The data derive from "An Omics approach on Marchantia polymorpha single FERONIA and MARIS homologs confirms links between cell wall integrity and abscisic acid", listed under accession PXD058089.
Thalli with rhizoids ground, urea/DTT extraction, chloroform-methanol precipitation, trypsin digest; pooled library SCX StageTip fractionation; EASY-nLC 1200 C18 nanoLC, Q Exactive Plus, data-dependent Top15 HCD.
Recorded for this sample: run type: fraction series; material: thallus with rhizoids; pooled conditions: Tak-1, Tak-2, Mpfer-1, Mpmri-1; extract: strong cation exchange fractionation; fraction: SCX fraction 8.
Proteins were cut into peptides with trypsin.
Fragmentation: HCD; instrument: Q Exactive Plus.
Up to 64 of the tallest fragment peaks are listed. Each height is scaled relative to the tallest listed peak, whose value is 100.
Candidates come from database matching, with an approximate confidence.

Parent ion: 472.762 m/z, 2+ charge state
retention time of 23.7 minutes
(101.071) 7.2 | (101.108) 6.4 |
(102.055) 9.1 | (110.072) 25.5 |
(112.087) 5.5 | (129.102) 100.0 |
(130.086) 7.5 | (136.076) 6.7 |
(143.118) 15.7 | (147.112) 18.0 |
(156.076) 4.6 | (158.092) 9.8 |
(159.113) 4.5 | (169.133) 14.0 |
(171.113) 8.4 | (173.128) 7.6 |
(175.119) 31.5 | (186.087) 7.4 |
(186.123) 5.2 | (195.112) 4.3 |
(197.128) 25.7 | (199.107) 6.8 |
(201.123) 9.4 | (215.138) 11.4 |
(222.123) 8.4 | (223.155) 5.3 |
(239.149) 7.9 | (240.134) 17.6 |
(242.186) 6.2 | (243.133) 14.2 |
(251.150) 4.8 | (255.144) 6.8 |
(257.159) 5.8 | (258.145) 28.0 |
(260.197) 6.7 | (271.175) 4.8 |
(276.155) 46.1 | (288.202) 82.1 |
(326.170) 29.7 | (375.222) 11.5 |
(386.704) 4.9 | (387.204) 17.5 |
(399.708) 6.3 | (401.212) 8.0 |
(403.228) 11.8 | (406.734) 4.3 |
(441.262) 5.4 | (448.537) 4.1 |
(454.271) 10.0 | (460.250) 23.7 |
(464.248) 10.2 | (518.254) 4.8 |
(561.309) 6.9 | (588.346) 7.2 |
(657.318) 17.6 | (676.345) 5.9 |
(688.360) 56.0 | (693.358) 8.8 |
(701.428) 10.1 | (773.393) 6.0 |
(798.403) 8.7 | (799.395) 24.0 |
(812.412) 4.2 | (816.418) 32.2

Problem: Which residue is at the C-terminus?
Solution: R, that is, arginine.

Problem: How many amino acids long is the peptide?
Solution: The peptide is 8 residues long.

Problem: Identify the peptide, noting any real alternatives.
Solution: KQGLDDLR
Match confidence: confident
Other candidates: n/a

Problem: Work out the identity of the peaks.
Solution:
y1+: 175.119
y2+: 288.202
y3+: 403.228
y4+: 518.254
y6+: 688.360
y7+: 816.418
b2+: 257.159
b6+: 657.318
y1-NH3+: 158.092
y2-NH3+: 271.175
y7-H2O+: 798.403
y7-NH3+: 799.395
y7-H2O++: 399.708
b2-H2O+: 239.149
b2-NH3+: 240.134
a1+: 101.108
precursor-NH3++: 464.248
immonium Q: 101.071
immonium R-NH3: 112.087

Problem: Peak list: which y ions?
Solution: y1, y2, y3, y4, y6 and y7.

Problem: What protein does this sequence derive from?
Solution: Glabrous enhancer-binding protein-like DBD domain-containing protein (AXG93_509s1490, A0A176WC51), residues 527 to 534; it is shared, with other genes numbering 1.